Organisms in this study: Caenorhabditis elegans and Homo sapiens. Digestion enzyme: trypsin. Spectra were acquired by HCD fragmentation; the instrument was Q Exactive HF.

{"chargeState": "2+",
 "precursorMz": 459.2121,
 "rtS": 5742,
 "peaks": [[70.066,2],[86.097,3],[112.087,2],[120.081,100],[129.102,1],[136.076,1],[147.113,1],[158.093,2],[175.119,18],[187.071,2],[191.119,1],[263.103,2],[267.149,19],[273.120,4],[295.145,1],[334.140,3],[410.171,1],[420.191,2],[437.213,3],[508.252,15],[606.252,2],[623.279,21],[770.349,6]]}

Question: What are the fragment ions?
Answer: 175.119 (y1 +R), 437.213 (y3 +FD), 508.252 (y4 +A), 623.279 (y5 +D), 770.349 (y6 +F), 295.145 (b2 +FF), 410.171 (b3 +D), 158.093 (y1-NH3), 273.120 (y2-NH3), 420.191 (y3-NH3), 606.252 (y5-NH3), 267.149 (a2), 187.071 (internal DA), 263.103 (internal FD), 334.140 (internal FDA), 112.087 (imm R-NH3), 120.081 (imm F)

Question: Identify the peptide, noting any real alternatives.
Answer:
- FFDAFDR (99%)

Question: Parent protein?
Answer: EF-hand domain-containing protein (pat-10, G5EF37, Caenorhabditis elegans), residues 23 to 29.